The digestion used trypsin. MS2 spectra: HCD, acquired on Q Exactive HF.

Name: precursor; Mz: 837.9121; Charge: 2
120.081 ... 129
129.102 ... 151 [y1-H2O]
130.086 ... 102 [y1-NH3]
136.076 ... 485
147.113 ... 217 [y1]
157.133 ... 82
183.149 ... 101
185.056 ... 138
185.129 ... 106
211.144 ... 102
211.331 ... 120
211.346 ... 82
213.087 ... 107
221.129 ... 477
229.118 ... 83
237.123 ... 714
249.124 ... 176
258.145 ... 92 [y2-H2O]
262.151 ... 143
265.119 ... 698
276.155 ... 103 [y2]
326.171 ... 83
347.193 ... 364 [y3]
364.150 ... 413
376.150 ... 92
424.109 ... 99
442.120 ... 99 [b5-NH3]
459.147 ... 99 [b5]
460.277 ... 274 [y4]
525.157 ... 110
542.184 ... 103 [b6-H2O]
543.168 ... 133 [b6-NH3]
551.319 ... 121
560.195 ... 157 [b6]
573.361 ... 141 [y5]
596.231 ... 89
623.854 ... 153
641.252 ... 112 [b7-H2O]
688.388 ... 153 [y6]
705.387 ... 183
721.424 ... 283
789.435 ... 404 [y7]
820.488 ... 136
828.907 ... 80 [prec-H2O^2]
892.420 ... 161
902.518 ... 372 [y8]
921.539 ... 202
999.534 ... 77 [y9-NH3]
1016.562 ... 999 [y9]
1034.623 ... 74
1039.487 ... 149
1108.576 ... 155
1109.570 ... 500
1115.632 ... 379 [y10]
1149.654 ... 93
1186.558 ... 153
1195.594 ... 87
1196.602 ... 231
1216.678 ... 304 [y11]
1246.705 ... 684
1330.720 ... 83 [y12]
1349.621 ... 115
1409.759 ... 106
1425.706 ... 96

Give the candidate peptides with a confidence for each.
{"DN(deam)GGNTVNLTDLLAEK": 0.98}